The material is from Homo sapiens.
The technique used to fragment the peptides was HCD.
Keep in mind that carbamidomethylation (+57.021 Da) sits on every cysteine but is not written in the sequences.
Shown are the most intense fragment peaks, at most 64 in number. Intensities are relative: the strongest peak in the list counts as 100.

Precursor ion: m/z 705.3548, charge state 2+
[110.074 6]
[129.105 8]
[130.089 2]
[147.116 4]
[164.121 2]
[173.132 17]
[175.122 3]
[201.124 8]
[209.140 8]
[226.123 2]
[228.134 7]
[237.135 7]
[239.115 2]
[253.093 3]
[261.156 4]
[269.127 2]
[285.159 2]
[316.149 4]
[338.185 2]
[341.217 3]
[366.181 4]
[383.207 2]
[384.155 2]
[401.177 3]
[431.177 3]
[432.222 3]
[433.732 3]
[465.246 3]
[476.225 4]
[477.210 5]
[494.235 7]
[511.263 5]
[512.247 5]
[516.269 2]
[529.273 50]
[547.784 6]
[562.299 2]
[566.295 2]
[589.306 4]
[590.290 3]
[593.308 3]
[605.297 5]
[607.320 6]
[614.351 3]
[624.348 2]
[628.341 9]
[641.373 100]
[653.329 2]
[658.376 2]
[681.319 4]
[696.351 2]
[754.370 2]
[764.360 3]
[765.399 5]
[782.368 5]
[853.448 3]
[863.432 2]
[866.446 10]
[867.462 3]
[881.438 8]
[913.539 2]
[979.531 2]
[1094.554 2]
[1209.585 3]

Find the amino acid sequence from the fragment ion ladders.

For precursor m/z 705.3548 and charge 2+: neutral mass 1408.695 Da.

y ions in order from the C-terminus, measured from water plus a proton (19.018):
y2 261.156: +242.138 = a gap consistent with E + L/I, or K + N
y ion 432.222: +171.066 = a gap consistent with G + N
y ion 529.273: +97.051 = P
y ion 628.341: +99.068 = V
y ion 765.399: +137.058 = H
y ion 866.446: +101.047 = T
y ion 979.531: +113.085 = L/I
y ion 1094.554: +115.023 = maybe D
y ion 1209.585: +115.031 = D
MH+ - last y ion: 200.12 = a gap consistent with L/I + S, or T + V

b series | from N-terminus | start H+ (1.007):
b2 201.124: +200.117 = a gap consistent with L/I + S, or T + V
b3 316.149: +115.025 = D
b4 431.177: +115.028 = maybe D
b ion 782.368: +351.191 = a stretch that the mass alone does not identify
b ion 881.438: +99.070 = V

Partial sequence: [gap 200.117]D[gap 115.028]LTHVP[gap 171.066][gap 242.138]. Read L as L or I.

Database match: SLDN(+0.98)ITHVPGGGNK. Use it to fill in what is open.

200.117 = SL (calculated 200.116)
115.028 = N(+0.98) (calculated 115.027)
171.066 = GGG (calculated 171.064)
242.138 = NK (calculated 242.138)
Calculated mass 1408.695 Da; observed 1408.695 Da.

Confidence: confident, 99%
Assignments: b2 = 201.124, internal HV-CO = 209.140, internal HV = 237.135, internal TH = 239.115, y2 = 261.156, b3 = 316.149, internal THV = 338.185, y8²⁺ = 383.207, b4 = 431.177, y5 = 432.222, y9²⁺ = 433.732, y6-NH3 = 512.247, y6 = 529.273, y11²⁺ = 547.784, y12²⁺ = 605.297, y7 = 628.341, y13-NH3²⁺ = 653.329, precursor-H2O²⁺ = 696.351, a7 = 754.370, b7-H2O = 764.360, y8 = 765.399, b7 = 782.368, b8-H2O = 863.432, y9 = 866.446, b8 = 881.438, y10 = 979.531, y11 = 1094.554, y12 = 1209.585